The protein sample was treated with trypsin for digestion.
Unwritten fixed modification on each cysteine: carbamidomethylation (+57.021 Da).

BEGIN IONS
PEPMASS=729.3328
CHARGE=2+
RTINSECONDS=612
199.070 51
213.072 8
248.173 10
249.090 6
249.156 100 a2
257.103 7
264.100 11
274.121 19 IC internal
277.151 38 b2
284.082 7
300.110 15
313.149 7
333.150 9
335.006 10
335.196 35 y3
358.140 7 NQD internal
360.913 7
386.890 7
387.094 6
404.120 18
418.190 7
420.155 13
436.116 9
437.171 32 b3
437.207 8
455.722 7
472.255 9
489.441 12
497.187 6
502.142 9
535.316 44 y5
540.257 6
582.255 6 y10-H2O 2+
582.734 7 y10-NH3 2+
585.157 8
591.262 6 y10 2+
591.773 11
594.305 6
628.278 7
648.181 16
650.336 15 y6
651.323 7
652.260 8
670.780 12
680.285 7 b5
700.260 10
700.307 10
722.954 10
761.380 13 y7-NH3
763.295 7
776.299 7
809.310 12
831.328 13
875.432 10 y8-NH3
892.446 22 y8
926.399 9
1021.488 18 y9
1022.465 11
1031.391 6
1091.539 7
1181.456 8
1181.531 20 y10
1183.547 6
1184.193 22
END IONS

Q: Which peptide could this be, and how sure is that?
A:
1. YICENQDSISTK, 99%

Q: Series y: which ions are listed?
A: y3, y5, y6, y8, y9 and y10.

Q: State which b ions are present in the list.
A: b2, b3 and b5.